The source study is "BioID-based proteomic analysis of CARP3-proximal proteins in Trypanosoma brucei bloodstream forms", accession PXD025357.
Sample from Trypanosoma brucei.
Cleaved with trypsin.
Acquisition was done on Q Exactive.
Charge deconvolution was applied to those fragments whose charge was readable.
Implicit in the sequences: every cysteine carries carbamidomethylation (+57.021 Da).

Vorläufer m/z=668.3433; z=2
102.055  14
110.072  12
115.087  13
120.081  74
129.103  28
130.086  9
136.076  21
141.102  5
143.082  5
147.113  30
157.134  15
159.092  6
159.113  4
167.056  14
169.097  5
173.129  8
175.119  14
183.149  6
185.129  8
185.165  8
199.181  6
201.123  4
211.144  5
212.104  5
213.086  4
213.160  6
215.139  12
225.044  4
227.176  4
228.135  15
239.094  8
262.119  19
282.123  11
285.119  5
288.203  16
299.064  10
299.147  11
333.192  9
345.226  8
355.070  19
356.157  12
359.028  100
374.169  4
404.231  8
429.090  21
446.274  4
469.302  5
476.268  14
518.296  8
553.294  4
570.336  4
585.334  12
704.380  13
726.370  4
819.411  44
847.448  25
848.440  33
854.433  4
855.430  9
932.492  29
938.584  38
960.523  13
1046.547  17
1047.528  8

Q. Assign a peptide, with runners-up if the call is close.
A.
1. AAFNIDDLDTLK	99%

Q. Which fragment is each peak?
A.
115.087 → a2
120.081 → imm. F
129.103 → y1-H2O
130.086 → y1-NH3
143.082 → b2
147.113 → y1
476.268 → y4
704.380 → y6
819.411 → y7
932.492 → y8
1046.547 → y9